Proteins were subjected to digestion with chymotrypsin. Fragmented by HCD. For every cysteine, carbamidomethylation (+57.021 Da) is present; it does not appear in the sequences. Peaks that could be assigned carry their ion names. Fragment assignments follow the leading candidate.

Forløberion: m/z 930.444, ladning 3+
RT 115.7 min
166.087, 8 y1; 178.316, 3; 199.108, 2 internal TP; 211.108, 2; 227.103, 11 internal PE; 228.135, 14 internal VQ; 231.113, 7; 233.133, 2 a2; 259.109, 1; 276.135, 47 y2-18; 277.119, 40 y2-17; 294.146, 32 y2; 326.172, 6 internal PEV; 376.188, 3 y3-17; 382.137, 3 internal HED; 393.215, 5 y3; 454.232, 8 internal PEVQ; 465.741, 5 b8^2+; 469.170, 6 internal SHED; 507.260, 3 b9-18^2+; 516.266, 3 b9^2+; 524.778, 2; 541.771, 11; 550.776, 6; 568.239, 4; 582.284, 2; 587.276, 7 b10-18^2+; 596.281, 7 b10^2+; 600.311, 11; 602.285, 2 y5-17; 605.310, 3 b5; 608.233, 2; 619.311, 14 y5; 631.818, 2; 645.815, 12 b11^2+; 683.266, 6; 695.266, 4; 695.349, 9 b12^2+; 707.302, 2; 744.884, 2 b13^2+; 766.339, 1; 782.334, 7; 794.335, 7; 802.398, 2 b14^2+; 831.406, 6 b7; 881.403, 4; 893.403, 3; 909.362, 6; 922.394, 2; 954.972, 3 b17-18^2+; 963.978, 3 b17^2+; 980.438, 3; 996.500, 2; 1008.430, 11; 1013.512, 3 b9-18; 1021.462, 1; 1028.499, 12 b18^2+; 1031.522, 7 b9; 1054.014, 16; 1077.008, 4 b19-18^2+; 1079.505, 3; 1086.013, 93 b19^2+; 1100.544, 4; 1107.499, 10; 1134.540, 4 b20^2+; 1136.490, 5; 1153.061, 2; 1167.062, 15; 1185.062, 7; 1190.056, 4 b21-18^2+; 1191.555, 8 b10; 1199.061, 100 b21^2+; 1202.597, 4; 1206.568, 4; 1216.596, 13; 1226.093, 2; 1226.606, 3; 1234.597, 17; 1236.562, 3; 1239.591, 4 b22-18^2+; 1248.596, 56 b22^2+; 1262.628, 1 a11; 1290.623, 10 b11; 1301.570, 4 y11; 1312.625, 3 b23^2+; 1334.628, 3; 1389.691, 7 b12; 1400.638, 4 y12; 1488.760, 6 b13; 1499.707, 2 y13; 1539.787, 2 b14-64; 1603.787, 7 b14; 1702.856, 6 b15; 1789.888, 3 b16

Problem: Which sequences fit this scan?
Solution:
#1 M[Oxidation]ISRTPEVTCVVVDVSHEDPEVQF: firm

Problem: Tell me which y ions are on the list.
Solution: y1, y2, y3, y5, y11, y12 and y13.